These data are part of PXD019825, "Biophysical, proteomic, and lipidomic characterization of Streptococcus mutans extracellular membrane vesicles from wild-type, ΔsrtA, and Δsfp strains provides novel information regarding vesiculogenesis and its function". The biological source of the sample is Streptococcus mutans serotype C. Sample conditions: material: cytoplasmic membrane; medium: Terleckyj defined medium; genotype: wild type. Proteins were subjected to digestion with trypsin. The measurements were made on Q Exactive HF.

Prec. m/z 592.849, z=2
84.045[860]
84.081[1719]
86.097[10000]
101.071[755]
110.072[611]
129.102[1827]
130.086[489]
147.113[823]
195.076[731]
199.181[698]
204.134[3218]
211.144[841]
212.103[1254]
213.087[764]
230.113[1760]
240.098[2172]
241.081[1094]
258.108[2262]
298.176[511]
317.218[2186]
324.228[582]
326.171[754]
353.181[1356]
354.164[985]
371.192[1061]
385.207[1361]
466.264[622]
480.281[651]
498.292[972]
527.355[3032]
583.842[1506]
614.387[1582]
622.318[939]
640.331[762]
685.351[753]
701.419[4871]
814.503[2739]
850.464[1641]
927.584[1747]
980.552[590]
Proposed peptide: QEIISSPLIGK
ID confidence: 0.99
Modifications: none | Matched intensity: 86% | Backbone bonds with an ion: 8 of 10 | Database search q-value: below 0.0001 | Measured neutral mass: 1183.683 Da
Fragment annotation: 84.045 -> imm. E-H2O | 84.081 -> imm. K-NH3 | 86.097 -> imm. L/I | 101.071 -> a1 | 129.102 -> y1-H2O | 130.086 -> y1-NH3 | 147.113 -> y1 | 204.134 -> y2 | 211.144 -> internal-PL | 230.113 -> a2 | 240.098 -> b2-H2O | 241.081 -> b2-NH3 | 258.108 -> b2 | 298.176 -> internal-SPL | 317.218 -> y3 | 324.228 -> internal-PLI | 353.181 -> b3-H2O | 354.164 -> b3-NH3 | 371.192 -> b3 | 385.207 -> internal-ISSP | 466.264 -> b4-H2O | 527.355 -> y5 | 583.842 -> p-H2O++ | 614.387 -> y6 | 640.331 -> b6-H2O | 701.419 -> y7 | 814.503 -> y8 | 850.464 -> b8-H2O | 927.584 -> y9